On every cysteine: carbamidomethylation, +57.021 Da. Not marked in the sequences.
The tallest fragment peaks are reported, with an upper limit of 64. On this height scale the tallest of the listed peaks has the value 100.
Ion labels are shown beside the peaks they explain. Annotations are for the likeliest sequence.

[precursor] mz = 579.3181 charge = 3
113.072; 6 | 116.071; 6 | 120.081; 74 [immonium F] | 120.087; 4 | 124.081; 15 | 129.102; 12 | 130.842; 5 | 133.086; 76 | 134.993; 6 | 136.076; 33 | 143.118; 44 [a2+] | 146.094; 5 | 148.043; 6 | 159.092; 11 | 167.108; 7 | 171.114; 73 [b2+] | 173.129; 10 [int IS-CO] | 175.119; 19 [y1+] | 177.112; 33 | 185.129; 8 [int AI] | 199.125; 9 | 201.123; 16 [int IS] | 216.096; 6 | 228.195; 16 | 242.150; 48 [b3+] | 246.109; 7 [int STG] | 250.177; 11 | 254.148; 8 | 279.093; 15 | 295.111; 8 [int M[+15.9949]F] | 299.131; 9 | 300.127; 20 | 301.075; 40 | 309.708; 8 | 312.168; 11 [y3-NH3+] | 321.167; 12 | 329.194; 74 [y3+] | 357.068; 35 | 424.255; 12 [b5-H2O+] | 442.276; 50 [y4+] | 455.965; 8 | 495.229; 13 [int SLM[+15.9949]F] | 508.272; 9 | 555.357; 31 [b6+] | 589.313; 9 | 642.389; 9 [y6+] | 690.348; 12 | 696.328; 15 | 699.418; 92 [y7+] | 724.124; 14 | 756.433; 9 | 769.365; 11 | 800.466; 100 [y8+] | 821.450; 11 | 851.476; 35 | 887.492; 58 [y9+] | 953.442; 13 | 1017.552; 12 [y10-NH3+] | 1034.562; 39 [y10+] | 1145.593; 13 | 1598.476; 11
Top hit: VAAISLM[+15.9949]FSTGSLIGPR (near certain, 99%)
Mass error: -0.8 ppm
Order not shown by the fragments: V1-A2, I4-L6, S12-L13, G15-P16

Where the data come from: Source organism: Homo sapiens. Peptides were generated by digestion with trypsin. The method of fragmentation was HCD.